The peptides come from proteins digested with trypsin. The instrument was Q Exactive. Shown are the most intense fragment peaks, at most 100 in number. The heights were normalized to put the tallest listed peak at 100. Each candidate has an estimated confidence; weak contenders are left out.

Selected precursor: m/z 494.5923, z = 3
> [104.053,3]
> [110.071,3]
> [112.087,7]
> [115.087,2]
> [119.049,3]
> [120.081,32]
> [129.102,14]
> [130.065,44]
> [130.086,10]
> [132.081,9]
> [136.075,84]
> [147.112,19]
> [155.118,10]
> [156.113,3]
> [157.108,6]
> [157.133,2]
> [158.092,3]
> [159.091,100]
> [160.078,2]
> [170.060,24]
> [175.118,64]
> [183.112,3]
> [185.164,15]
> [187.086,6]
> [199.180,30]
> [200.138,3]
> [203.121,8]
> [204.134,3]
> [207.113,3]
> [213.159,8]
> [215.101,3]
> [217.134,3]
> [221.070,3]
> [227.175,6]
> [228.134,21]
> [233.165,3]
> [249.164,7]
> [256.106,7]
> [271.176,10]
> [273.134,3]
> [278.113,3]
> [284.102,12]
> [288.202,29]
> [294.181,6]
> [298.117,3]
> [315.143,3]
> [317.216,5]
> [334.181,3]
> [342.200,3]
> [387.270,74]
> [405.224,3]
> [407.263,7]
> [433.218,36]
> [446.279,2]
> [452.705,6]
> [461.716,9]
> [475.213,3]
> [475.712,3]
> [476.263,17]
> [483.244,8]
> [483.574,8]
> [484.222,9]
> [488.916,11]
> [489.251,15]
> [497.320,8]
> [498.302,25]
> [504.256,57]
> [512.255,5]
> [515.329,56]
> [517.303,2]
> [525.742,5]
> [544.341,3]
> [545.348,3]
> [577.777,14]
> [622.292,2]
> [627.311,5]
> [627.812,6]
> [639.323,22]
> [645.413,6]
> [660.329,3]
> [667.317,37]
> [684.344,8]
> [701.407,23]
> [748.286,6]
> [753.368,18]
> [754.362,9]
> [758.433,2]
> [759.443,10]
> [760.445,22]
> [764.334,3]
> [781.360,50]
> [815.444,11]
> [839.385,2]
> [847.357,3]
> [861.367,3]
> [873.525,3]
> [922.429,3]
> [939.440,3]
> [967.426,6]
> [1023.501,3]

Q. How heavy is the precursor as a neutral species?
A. Using (m/z − 1.00728) × 3, the mass is 1480.755 Da.

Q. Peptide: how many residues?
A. 11 amino acid residues.

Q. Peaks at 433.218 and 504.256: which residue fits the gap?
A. Gap: 71.038 | Match: alanine (A) | Residue mass: 71.037

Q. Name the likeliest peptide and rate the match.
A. RFEAYNWQVIR 0.99

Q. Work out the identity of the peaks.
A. {"y1": 175.118, "y2": 288.202, "y3": 387.270, "y4": 515.329, "y5": 701.407, "y6": 815.444, "b3": 433.218, "b4": 504.256, "b5": 667.317, "b6": 781.360, "b7 2+": 484.222, "y1-H2O": 157.108, "y1-NH3": 158.092, "y2-NH3": 271.176, "y4-H2O": 497.320, "y4-NH3": 498.302, "b6-NH3": 764.334, "b7-H2O 2+": 475.213, "b7-NH3 2+": 475.712, "a3": 405.224, "a4": 476.263, "a5": 639.323, "a6": 753.368, "prec-NH3 3+": 488.916, "int. VI-CO": 185.164, "int. QV-CO": 200.138, "int. VI": 213.159, "int. QV": 228.134, "int. YN": 278.113, "int. WQ": 315.143, "imm(R-NH3)": 112.087, "imm(F)": 120.081, "imm(Y)": 136.075, "imm(W)": 159.091, "prec-NH3 3+ 13C": 489.251}

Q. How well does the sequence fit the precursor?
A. Using the theoretical m/z of 494.5931, one obtains an error of -1.7 ppm.

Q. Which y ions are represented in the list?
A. y1, y2, y3, y4, y5 and y6.